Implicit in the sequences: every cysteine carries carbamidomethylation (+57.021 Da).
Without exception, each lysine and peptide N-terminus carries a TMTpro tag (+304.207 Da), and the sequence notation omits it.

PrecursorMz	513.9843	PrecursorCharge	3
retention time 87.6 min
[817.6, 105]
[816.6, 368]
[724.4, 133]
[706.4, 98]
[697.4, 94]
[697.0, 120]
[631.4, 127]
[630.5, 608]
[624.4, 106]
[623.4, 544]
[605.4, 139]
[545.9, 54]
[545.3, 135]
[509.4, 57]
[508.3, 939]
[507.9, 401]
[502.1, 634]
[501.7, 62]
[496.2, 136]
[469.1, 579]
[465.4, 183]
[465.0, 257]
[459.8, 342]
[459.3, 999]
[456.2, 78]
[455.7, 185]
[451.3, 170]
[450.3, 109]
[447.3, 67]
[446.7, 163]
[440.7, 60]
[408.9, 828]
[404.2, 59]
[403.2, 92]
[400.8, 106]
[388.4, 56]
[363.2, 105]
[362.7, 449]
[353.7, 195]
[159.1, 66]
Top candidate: VLLWTDGK (secure, 99%)
PTMs: only the fixed ones | Chemical formula: C60[13C]14H120N12[15N]4O18 | Precursor mass error: -0.4 ppm | Intensity explained: 65% | Backbone bonds with an ion: 5 of 7 | Measured neutral mass: 1538.931 Da | Order not fixed by the main ion series: V1-L3
Fragment matches: immonium W = 159.1; y4-H2O^2 = 353.7; y4^2 = 362.7; b4^2 = 408.9; y5-H2O^2 = 446.7; b5-H2O^2 = 450.3; y1 = 451.3; y5^2 = 455.7; b5^2 = 459.3; y2 = 508.3; y2+i = 509.4; b7^2 = 545.3; y3-H2O = 605.4; y3 = 623.4; y3+i = 624.4; b3 = 630.5; b3+i = 631.4; y4-H2O = 706.4; y4 = 724.4; b4 = 816.6; b4+i = 817.6

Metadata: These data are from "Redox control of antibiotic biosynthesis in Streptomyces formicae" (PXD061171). The specimen is from Streptomyces formicae. Experimental condition: material: whole-cell biomass; medium: SFM agar; time: 5 days growth. Digestion protease: trypsin. MS2 spectra: CID, acquired on Orbitrap Eclipse. Fragment m/z values are accurate only to about 0.5.